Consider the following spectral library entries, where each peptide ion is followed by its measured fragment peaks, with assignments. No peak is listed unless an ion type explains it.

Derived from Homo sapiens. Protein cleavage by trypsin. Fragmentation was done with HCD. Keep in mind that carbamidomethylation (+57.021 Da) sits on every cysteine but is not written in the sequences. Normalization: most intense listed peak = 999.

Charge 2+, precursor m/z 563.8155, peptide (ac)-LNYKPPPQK
128.1069,324 (a1)
129.1021,480 (y1-H2O)
130.0862,141 (y1-NH3)
136.0757,402 (imm Y)
147.1127,198 (y1)
167.1184,33 (internal PP-CO)
195.1127,58 (internal PP)
226.1184,91 (internal PQ)
250.1193,48 (internal NY-CO)
252.1341,110 (b2-H2O)
257.1609,36 (y2-H2O)
258.1451,71 (y2-NH3)
270.1447,203 (b2)
275.1723,48 (y2)
278.1146,35 (internal NY)
292.1658,64 (internal YK)
323.1718,32 (internal PPQ)
323.2088,33 (internal KPP)
372.2236,200 (y3)
378.2080,32 (b6^2)
420.2231,122 (internal PPPQ)
451.2674,27 (y4-H2O)
469.2762,386 (y4)
549.3015,75 (y5-NH3)
554.8132,30 (parent-H2O^2)
566.3291,999 (y5)
640.3464,46 (b5-H2O)
658.3589,39 (b5)
694.4247,127 (y6)
857.4867,130 (y7)
954.5098,26 (y8-NH3)
971.5324,70 (y8)
How sure: 99%

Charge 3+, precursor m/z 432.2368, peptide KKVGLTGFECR
102.0556,19 (imm E)
120.0809,726 (imm F)
129.1023,163 (b2^2)
131.0820,28 (internal TG-CO)
158.0921,62 (y1-NH3)
159.0765,78 (internal TG)
175.1192,190 (y1)
177.1022,235 (internal GF-CO)
205.0970,77 (internal GF)
223.5956,25 (y3-H2O^2)
249.1239,25 (internal FE-CO)
257.1982,25 (b2)
277.1183,18 (internal FE)
306.1334,168 (y4^2)
318.1238,87 (y2-NH3)
334.2119,26 (b7-NH3^2)
335.1490,481 (y2)
385.1691,29 (y6^2)
398.2724,24 (internal KVGL)
413.2856,36 (b4)
426.2292,21 (parent-H2O^3)
426.5614,64 (parent-NH3^3)
446.1797,113 (y3-H2O)
464.1921,796 (y3)
498.3729,23 (a5)
509.3403,21 (b5-NH3)
526.3689,87 (b5)
574.7964,35 (y10-H2O^2)
594.2397,18 (y4-NH3)
611.2597,377 (y4)
627.4170,32 (b6)
667.4160,30 (b7-NH3)
668.2813,999 (y5)
684.4388,28 (b7)
751.3197,25 (y6-H2O)
769.3278,221 (y6)
939.4323,29 (y8)
How sure: 99%

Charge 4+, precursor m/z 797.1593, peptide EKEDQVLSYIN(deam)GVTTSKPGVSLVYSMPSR
223.1073,107 (internal SY-CO)
240.1336,59 (b2-H2O)
244.0929,28 (internal DQ)
244.1293,59 (internal GVS)
251.1024,78 (internal SY)
272.1244,60 (internal N(deam)GV)
317.1814,36 (internal TSK)
342.1759,117 (y3-NH3)
355.1621,29 (internal KED-H2O)
359.2031,315 (y3)
373.1742,28 (internal KED)
385.2060,28 (internal IN(deam)GV)
418.2309,29 (internal TTSK)
490.2430,206 (y4)
537.7594,35 (b9-H2O^2)
577.2775,530 (y5)
612.2603,30 (b5-H2O)
630.2765,28 (b5)
698.7000,30 (y20^3)
710.8804,59 (y13^2)
711.3340,79 (b6-H2O)
740.3385,818 (y6)
754.3938,32 (y14^2)
804.9164,123 (y15^2)
824.4232,131 (b7-H2O)
839.4107,257 (y7)
842.4261,166 (b7)
855.4462,306 (y16^2)
904.9883,114 (y17^2)
911.4481,258 (b8-H2O)
929.4537,179 (b8)
933.4883,151 (y18^2)
952.4996,30 (y8)
981.9919,32 (y19-H2O^2)
982.4999,55 (y19-NH3^2)
983.0040,100 (y19-NH3^2+i)
991.0068,848 (y19^2)
1039.0424,52 (y20-NH3^2)
1039.5256,134 (y9)
1047.5496,173 (y20^2)
1048.0497,247 (y20^2+i)
1074.5085,173 (b9-H2O)
1092.5173,410 (b9)
1172.5952,75 (y22^2)
1187.5848,28 (b10-H2O)
1195.6113,82 (y11)
1205.6039,122 (b10)
1292.6661,999 (y12)
1420.7727,33 (y13)
1507.7921,56 (y14)
1508.7830,66 (y14+i)
How sure: 99%